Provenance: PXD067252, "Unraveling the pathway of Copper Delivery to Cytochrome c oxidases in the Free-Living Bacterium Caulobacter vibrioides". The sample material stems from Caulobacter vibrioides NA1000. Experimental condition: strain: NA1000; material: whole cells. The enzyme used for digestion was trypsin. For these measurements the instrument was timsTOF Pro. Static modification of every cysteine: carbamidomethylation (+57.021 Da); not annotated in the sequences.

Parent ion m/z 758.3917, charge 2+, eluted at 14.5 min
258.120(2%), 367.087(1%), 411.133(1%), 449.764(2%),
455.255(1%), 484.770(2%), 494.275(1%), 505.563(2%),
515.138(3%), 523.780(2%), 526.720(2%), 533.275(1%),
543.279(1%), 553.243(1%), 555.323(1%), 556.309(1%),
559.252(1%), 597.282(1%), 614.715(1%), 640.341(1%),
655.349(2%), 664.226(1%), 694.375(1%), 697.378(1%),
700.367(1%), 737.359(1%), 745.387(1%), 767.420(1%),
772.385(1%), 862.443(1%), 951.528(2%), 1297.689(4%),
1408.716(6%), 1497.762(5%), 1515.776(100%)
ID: IAERAGGPKASASTEA
Assignment confidence: possible, 60%
Runners-up: another sequence or form [possible, 40%]
Marked peaks:
b14-H2O++	640.341
b7+	655.349
b10+	951.528
b14+	1297.689
b15-H2O+	1408.716
prec+	1515.776